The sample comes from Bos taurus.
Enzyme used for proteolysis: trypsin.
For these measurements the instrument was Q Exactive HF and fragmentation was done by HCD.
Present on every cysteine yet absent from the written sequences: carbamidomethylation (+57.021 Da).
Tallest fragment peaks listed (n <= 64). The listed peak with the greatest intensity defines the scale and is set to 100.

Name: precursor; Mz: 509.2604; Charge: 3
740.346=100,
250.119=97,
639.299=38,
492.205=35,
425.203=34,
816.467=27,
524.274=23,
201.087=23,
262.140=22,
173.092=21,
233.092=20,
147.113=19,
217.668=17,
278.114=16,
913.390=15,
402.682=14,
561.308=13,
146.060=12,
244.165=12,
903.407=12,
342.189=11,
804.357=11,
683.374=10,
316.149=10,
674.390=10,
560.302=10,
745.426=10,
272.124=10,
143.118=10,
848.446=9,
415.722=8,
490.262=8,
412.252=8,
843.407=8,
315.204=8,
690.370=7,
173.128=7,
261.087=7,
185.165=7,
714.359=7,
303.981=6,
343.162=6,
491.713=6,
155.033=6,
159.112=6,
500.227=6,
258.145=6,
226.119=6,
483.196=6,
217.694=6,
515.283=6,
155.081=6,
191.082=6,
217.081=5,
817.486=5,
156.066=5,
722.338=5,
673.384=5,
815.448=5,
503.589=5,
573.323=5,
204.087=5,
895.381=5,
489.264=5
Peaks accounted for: 147.113 y1 | 244.165 y2 | 515.283 y5 | 258.145 y5²⁺ | 683.374 y7 | 342.189 y7²⁺ | 714.359 b6 | 843.407 b7 | 503.589 precursor-NH3³⁺
Call: M(+15.99)LREPAEPAAAEPK
Estimated confidence: 0.90
Other contenders: nothing close
Formula: C65H108N18O22S
Precursor error: -0.8 ppm
Backbone bonds with an ion: 5 of 13
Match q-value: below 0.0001
Source protein: PDZ and LIM domain protein 4 (PDLIM4, Q3T005)
Species: Bos taurus
Neutral mass: 1524.759 Da
Probable second peptide in the scan: NYTDVYDK [z=2] - 262.140 y2 | 278.114 b2 | 425.203 y3 | 524.274 y4 | 639.299 y5 | 740.346 y6 | 903.407 y7